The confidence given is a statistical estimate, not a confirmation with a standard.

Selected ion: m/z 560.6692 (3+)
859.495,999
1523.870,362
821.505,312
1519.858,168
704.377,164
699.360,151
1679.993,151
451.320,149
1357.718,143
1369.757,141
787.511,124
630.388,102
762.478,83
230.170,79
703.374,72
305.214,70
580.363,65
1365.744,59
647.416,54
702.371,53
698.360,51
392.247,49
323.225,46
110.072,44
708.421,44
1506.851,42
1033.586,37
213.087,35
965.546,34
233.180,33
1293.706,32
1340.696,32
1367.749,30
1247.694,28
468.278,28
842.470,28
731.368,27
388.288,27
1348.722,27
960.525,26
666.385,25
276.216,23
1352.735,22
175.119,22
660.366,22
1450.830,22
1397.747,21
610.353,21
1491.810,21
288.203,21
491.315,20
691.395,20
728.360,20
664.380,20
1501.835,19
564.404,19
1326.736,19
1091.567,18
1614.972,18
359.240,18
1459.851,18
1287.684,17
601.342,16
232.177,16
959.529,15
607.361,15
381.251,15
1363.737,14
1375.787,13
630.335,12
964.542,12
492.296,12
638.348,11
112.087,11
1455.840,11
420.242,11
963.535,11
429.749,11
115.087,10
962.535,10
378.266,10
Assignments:
- y1 +K(+304.21), 451.320
- y2 +E, 580.363
- y3 +Q, 708.421
- y4 +L, 821.505
- y6 +PN(+0.98), 1033.586
- b1 +(+304.21)-S, 392.247
- b2 +V, 491.315
- b3 +R, 647.416
- b5 +PN(+0.98), 859.495
- y3-NH3, 691.395
- b3-NH3, 630.388
- b5-NH3, 842.470
- parent, 1679.993
- R-NH3 immonium, 112.087
- intact tag, 305.214
Best hit: (+304.21)-SVRPN(+0.98)LQEK(+304.21) [confident]
PTMs: a TMTpro tag on the N-terminus, deamidation on N5 and a TMTpro tag on K9; Elemental formula: C61[13C]14H128N16[15N]4O22; Monoisotopic mass: 1678.9863 Da; Bond coverage: 7 of 8; Species: Python bivittatus; Measured neutral mass: 1678.986 Da; Stretches of unproven order: P4-N5

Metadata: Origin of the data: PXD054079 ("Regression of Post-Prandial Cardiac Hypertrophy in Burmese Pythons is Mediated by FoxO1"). Source species: Python bivittatus. Experimental condition: material: heart ventricle tissue; mixed: pooled feeding timepoints (TMT multiplex). The peptides result from digestion with trypsin. Recorded on Q Exactive HF-X. Fragments with a clear isotope pattern were recalculated as singly charged ions.